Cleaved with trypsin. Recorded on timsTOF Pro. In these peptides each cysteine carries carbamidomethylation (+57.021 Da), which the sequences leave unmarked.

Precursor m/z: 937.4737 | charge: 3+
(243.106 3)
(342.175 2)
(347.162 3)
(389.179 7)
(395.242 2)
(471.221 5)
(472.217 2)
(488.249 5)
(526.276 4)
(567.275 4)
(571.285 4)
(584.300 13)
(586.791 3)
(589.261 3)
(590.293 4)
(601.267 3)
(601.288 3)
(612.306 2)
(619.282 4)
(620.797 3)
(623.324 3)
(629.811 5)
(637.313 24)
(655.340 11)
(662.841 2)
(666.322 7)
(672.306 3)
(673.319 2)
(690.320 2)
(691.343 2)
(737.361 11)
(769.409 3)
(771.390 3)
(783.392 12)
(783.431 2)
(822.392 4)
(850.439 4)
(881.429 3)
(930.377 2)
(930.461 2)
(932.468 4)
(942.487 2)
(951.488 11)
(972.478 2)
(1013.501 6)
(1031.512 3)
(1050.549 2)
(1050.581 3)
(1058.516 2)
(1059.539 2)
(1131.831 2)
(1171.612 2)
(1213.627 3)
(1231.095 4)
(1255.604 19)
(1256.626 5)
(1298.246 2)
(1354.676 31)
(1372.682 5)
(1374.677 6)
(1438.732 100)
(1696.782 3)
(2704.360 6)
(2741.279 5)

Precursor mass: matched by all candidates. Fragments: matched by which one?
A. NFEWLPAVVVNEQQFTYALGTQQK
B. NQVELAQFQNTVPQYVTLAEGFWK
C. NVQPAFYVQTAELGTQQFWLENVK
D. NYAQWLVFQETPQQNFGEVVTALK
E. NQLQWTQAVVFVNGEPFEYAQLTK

Answer: B
Matched b and y fragment ions: 2 for A, 17 for B, 1 for C, 0 for D and 2 for E.

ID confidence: 99%
Ions assigned: 666.322 -> y(5) | 737.361 -> y(6) | 850.439 -> y(7) | 951.488 -> y(8) | 1050.549 -> y(9) | 1213.627 -> y(10) | 1438.732 -> y(12) | 769.409 -> y(13) 2+ | 243.106 -> b(2) | 342.175 -> b(3) | 471.221 -> b(4) | 584.300 -> b(5) | 655.340 -> b(6) | 783.392 -> b(7) | 930.461 -> b(8) | 1058.516 -> b(9) | 1372.682 -> b(12) | 662.841 -> y(11)-NH3 2+ | 932.468 -> y(16)-NH3 2+ | 567.275 -> b(5)-NH3 | 1255.604 -> b(11)-H2O | 1354.676 -> b(12)-H2O | 389.179 -> PQY internal | 488.249 -> VPQY internal